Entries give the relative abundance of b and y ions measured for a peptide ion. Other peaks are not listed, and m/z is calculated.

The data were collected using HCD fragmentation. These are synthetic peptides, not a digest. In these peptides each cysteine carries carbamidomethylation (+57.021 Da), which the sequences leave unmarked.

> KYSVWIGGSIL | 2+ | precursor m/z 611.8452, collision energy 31
132.10; 393 y1+
245.19; 191 y2+
478.27; 190 b4+
664.35; 235 b5+
777.43; 471 b6+
834.45; 66 b7+
891.47; 210 b8+
978.50; 999 b9+
1091.59; 241 b10+

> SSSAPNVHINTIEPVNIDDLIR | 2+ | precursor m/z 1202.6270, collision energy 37
175.07; 42 b2+
175.12; 657 y1+
262.10; 45 b3+
288.20; 64 y2+
333.14; 91 b4+
401.29; 882 y3+
516.31; 999 y4+
631.34; 125 y5+
643.30; 169 b7+
744.43; 66 y6+
780.36; 493 b8+
858.47; 93 y7+
893.45; 149 b9+
1007.49; 70 b10+
1054.59; 829 y9+
1183.63; 295 y10+
1296.72; 171 y11+
1397.76; 153 y12+
1511.81; 425 y13+
1624.89; 253 y14+
1761.95; 83 y15+

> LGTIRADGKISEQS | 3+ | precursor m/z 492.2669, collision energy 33
106.05; 176 y1+
171.11; 189 b2+
234.11; 168 y2+
272.16; 25 b3+
363.15; 17 y3+
364.21; 4 b7++
450.18; 25 y4+
456.77; 45 b9++
513.31; 22 b10++
541.35; 8 b5+
545.78; 34 y10++
556.82; 23 b11++
563.27; 17 y5+
602.32; 114 y11++
621.35; 48 b12++
652.84; 296 y12++
681.35; 999 y13++
685.38; 23 b13++
727.41; 43 b7+
748.38; 40 y7+
784.43; 35 b8+
863.41; 8 y8+
912.53; 139 b9+
934.45; 10 y9+

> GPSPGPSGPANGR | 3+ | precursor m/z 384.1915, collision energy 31
155.08; 255 b2+
175.12; 156 y1+
232.14; 230 y2+
242.11; 161 b3+
257.64; 506 y5++
286.15; 70 y6++
339.17; 123 b4+
346.18; 628 y3+
396.19; 165 b5+
417.22; 999 y4+
514.27; 325 y5+
571.29; 185 y6+
637.29; 123 b8+
658.33; 142 y7+
812.40; 42 y9+

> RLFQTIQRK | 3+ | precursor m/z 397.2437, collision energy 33
147.11; 38 y1+
152.11; 10 y2++
209.13; 11 b3++
216.14; 11 y3++
270.19; 509 b2+
272.68; 34 y4++
273.16; 28 b4++
303.21; 100 y2+
323.21; 22 y5++
417.26; 888 b3+
431.27; 999 y3+
517.31; 324 y8++
522.31; 12 b8++
544.36; 514 y4+
545.32; 398 b4+
645.40; 401 y5+
646.37; 245 b5+
759.45; 17 b6+
773.46; 42 y6+